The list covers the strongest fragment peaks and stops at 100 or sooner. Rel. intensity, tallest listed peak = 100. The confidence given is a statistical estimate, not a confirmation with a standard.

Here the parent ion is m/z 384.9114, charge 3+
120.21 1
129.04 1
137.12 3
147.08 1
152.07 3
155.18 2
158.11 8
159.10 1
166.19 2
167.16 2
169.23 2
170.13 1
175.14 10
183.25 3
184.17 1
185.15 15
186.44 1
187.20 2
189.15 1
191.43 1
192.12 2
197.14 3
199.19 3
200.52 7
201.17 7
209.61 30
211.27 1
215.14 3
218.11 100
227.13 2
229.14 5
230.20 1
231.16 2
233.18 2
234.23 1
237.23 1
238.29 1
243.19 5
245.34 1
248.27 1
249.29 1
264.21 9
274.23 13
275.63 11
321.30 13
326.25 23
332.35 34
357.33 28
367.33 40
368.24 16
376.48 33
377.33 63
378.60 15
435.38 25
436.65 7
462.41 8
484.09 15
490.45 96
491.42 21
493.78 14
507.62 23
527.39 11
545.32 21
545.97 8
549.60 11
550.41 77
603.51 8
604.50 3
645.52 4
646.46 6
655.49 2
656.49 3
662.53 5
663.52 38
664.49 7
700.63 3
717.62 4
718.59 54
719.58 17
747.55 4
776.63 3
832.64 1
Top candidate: R[Label:13C(6)15N(4)]PIILDNK[Label:13C(6)15N(2)]R[Label:13C(6)15N(4)]
ID confidence: firm
Modified residues: a heavy SILAC label on R1, a heavy SILAC label on K8 and a heavy SILAC label on R9 | Calculated monoisotopic mass: 1151.7133 Da | Share of listed intensity explained: 50% | Bonds covered: 8 of 8 | Organism: Staphylococcus aureus | Precursor neutral mass: 1151.712 Da | Stretches of unproven order: none
Fragment assignments: [(185.15, "y1"), (264.21, "b2"), (275.63, "y4(2+)"), (321.30, "y2"), (332.35, "y5(2+)"), (377.33, "b3"), (435.38, "y3"), (490.45, "b4"), (491.42, "b4+i"), (493.78, "y8(2+)"), (550.41, "y4"), (603.51, "b5"), (604.50, "b5+i"), (645.52, "y5-H2O"), (646.46, "y5-NH3"), (663.52, "y5"), (664.49, "y5+i"), (718.59, "b6"), (719.58, "b6+i"), (776.63, "y6")]

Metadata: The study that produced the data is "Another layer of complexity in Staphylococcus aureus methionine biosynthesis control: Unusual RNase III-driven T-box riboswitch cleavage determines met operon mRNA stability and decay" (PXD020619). The biological source of the sample is Staphylococcus aureus subsp. aureus str. Newman. Conditions of this sample: strain: Newman; material: cells; medium: chemically defined medium without methionine; treatment: methionine addition after methionine deprivation; dose: 10 mM methionine. The sample was digested using trypsin. Fragments were measured at unit resolution, so match them within 0.5 m/z.